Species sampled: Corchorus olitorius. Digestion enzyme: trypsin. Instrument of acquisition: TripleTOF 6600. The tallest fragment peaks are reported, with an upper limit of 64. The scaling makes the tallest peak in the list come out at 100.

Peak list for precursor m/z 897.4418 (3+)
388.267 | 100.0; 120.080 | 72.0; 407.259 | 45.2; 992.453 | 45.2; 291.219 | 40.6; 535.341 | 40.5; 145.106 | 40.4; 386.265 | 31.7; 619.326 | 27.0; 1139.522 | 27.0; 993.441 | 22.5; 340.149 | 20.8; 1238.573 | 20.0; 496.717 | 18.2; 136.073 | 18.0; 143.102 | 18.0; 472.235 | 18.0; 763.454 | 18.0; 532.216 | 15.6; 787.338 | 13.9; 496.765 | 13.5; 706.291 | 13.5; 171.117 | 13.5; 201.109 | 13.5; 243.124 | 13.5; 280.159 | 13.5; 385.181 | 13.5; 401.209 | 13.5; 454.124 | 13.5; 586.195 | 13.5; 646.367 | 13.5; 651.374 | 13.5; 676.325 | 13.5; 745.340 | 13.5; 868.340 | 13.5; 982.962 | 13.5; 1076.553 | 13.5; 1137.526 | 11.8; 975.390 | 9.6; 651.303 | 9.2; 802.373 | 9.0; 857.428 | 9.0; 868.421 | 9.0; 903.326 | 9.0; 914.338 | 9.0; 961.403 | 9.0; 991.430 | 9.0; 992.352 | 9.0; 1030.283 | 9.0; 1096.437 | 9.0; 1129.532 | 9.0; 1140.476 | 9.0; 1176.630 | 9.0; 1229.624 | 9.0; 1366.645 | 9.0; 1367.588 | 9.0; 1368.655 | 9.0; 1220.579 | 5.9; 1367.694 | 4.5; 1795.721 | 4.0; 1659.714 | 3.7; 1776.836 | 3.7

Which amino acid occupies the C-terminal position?
K (lysine).

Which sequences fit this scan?
#1 (+144.10)-VYPDGSNDFVEFGAGDLVEFPK(+144.10) (prob. 0.99)

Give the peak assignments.
388.267: y2
120.080: imm. F
407.259: b2
992.453: b8
291.219: y1
535.341: y3
619.326: b4
1139.522: b9
993.441: b8 isotope
1238.573: b10
763.454: y5
646.367: y4-H2O
676.325: b5
745.340: b6-H2O
975.390: b8-NH3
1176.630: y10
1367.588: b11
1220.579: b10-H2O

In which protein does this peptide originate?
(S)-ureidoglycine aminohydrolase cupin domain-containing protein (COLO4_17397, A0A1R3JCW9), residues 95 to 116.

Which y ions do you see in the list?
y1, y2, y3, y5 and y10.

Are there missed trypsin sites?
None were missed.